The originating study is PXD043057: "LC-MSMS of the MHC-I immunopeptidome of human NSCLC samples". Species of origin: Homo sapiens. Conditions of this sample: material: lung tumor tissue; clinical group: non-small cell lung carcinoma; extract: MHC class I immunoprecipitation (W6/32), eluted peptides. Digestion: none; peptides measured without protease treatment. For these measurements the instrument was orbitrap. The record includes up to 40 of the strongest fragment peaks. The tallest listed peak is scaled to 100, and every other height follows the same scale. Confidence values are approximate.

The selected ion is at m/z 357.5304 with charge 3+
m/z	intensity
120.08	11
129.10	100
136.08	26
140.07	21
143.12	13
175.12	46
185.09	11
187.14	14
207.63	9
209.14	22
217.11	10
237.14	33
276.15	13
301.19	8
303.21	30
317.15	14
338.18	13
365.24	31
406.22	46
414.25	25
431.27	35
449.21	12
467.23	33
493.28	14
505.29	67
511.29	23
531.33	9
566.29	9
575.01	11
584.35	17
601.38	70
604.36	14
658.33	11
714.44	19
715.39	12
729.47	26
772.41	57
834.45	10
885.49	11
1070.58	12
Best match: HVTEVVKRC
P(correct): 99%
Lower-ranked matches: none found
Mods: none
Chemical formula: C45H79N15O13S
Theoretical neutral mass: 1069.5702 Da
Error: -0.8 ppm
Share of listed intensity explained: 29%
Bonds covered: 5 of 8
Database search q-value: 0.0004
Protein match: Tumor protein 63 (TP63, Q9H3D4)
Residues: 236-244
Taxon: Homo sapiens
Order not shown by the fragments: H1-V2, K7-C9
Peak annotations: y4 at 505.29 | y3 at 406.22 | b2 at 237.14 | b4 at 467.23 | a2 at 209.14 | y5 at 604.36 | b3 at 338.18 | y6-18 at 715.39 | b4-18 at 449.21 | precursor at 1070.58 | y7 at 834.45 | b5 at 566.29